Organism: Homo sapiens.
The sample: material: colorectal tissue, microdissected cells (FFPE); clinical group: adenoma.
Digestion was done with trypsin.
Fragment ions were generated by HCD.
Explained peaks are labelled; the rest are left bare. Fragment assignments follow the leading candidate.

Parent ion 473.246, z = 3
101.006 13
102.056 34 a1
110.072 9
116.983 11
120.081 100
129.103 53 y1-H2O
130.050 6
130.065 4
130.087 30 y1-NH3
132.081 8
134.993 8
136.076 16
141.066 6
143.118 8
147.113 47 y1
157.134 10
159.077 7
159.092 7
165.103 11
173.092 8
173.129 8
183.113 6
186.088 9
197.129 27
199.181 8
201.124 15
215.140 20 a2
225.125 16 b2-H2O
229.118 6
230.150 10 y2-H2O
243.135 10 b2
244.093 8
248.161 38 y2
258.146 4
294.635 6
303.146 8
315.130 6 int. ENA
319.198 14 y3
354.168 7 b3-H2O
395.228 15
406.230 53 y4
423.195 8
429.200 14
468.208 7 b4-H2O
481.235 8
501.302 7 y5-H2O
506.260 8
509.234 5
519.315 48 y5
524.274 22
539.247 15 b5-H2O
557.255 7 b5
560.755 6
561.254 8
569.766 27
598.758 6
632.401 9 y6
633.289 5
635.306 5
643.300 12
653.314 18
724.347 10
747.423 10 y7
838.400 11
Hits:
  ELENANDLLSATK	99%
Modifications: none; Calculated monoisotopic mass: 1416.7096 Da; Protein match: Nucleoprotein TPR (TPR, P12270); Position in protein: 352-364